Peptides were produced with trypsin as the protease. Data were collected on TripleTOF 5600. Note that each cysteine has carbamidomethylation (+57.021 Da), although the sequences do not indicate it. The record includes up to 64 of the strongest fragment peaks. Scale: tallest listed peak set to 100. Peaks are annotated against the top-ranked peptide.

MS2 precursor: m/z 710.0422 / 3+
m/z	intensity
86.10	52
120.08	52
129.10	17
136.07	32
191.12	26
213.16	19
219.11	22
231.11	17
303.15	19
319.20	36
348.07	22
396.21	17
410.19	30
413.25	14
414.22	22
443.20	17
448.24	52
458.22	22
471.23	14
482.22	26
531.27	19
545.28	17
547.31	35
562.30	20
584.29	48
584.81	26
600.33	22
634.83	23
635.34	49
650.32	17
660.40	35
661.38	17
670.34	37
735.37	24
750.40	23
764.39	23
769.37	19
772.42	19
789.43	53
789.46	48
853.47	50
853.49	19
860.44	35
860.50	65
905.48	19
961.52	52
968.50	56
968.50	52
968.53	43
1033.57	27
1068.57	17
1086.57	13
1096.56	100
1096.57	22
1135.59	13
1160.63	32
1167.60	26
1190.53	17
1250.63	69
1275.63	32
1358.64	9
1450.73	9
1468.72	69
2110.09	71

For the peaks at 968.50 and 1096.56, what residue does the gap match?
The difference is 128.06, which corresponds to glutamine (Q), residue mass 128.06.

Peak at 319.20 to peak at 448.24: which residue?
The difference is 129.04, which corresponds to glutamate (E), residue mass 129.04.

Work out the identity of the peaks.
319.20 (y_3 +TAK) | 448.24 (y_4 +E) | 547.31 (y_5 +V) | 660.40 (y_6 +I) | 789.43 (y_7 +E) | 961.52 (y_9 +TA) | 1160.63 (y_11 +QA) | 1275.63 (y_12 +D) | 219.11 (b_2 +AF) | 853.47 (b_7) | 968.50 (b_8 +D) | 1096.56 (b_9 +Q) | 1167.60 (b_10 +A) | 584.29 (b_10++) | 634.83 (b_11++ +T) | 670.34 (b_12++ +A) | 1468.72 (b_13 +E) | 129.10 (y_1-H2O) | 772.42 (y_7-NH3) | 1250.63 (b_11-H2O) | 1450.73 (b_13-H2O) | 191.12 (a_2) | 213.16 (internal IV) | 86.10 (imm. L/I) | 120.08 (imm. F)

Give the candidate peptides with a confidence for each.
AFDHRLIDQATAEIVETAK [very strong]

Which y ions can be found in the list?
y3, y4, y5, y6, y7, y9, y11 and y12.

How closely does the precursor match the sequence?
Taking 710.0393 as the calculated m/z, the error equals +4.1 ppm.

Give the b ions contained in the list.
b2, b7, b8, b9, b10, b11, b12 and b13.

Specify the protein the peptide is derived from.
Small ribosomal subunit protein uS10 (rpsJ, P0A7R7), residues 12 to 30.